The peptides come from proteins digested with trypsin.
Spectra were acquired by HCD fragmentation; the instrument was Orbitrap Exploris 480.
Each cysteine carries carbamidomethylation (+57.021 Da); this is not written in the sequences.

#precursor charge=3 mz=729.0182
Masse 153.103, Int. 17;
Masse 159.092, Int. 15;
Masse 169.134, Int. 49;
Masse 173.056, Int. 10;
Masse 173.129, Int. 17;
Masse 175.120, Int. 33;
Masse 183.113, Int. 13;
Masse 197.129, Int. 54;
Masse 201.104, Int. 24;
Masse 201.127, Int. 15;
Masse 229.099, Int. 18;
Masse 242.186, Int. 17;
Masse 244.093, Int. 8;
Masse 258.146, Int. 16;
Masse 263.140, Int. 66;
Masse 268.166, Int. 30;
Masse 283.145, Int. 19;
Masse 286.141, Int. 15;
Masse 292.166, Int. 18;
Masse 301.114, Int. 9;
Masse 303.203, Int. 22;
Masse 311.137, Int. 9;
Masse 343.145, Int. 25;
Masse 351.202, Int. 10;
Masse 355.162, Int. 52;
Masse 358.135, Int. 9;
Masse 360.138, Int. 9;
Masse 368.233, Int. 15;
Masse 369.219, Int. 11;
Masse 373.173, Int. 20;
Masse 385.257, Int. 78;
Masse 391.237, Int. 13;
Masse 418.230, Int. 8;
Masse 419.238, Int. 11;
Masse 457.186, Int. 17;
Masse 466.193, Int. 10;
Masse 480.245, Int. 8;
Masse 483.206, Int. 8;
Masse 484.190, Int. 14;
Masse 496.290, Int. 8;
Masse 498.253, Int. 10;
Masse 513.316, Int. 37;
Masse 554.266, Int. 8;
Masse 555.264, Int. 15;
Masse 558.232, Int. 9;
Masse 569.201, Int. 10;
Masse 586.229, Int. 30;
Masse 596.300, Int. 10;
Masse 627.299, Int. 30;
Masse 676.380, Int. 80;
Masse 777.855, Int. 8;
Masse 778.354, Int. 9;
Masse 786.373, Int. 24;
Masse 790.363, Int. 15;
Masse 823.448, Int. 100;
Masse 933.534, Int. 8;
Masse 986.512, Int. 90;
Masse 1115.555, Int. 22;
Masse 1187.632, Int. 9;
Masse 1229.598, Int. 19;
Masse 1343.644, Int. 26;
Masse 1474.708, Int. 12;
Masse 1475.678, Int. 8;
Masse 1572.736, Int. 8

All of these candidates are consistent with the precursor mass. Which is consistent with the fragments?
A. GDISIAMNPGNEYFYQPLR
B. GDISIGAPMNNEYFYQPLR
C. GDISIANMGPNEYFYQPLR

Candidate B: GDISIGAPMNNEYFYQPLR.

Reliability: near certain
Peaks accounted for: [(173.056, "b2"), (175.120, "y1"), (201.104, "int PM-CO"), (229.099, "int PM"), (244.093, "int NE"), (258.146, "a3"), (283.145, "int YF-CO"), (286.141, "b3"), (311.137, "int YF"), (343.145, "int PMN"), (355.162, "b4-H2O"), (358.135, "int NNE"), (368.233, "y3-NH3"), (373.173, "b4"), (385.257, "y3"), (457.186, "int PMNN"), (496.290, "y4-NH3"), (513.316, "y4"), (586.229, "int PMNNE"), (596.300, "b7-H2O"), (676.380, "y5"), (777.855, "y12-NH3²⁺"), (778.354, "y12-NH3²⁺ 13C"), (786.373, "y12²⁺"), (823.448, "y6"), (986.512, "y7"), (1115.555, "y8"), (1229.598, "y9"), (1343.644, "y10")]